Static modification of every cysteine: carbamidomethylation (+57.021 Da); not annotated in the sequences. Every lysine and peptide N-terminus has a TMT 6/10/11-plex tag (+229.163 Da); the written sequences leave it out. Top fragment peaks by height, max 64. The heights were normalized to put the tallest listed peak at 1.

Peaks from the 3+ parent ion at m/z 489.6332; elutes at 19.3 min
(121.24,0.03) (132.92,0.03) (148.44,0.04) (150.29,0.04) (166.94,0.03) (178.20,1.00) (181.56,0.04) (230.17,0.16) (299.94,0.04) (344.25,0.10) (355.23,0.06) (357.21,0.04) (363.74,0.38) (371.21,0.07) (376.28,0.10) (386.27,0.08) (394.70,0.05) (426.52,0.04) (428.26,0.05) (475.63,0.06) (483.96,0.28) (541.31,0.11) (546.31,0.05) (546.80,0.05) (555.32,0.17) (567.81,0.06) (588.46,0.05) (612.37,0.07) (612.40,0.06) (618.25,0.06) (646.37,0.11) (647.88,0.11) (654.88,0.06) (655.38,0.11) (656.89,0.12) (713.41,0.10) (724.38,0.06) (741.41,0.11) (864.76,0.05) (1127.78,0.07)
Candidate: RPEEPPRK 95%
PTMs: only the fixed ones
Molecular formula: C59[13C]8H113N17[15N]2O17
Calculated mass: 1465.8771 Da
Error: +0.5 ppm
Intensity explained: 40%
Bond coverage: 4 of 7
Protein: Murinoglobulin-1 (Mug1, P28665)
Order not shown by the fragments: P2-E3, P5-R7
Ions assigned: intact tag (230.17) | y(4)-NH3++ (355.23) | y(4)++ (363.74) | b(4)++ (371.21) | y(1) (376.28) | b(1) (386.27) | y(5)++ (428.26) | p-NH3+++ (483.96) | y(7)++ (541.31) | b(7)++ (546.31) | b(3) (612.37) | y(3)-NH3 (612.40) | a(4) (713.41) | b(4)-NH3 (724.38) | b(4) (741.41)

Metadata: Origin (species): Mus musculus. Experimental condition: run type: fraction series; material: liver; genotype: Hlcs floxed; time: 24 h fasted; tmt mix: eGFP-injected control and iCre-injected Hlcs liver knockout; fraction: 16. The digest was prepared with trypsin. Spectra were recorded on Orbitrap Fusion Lumos using HCD fragmentation.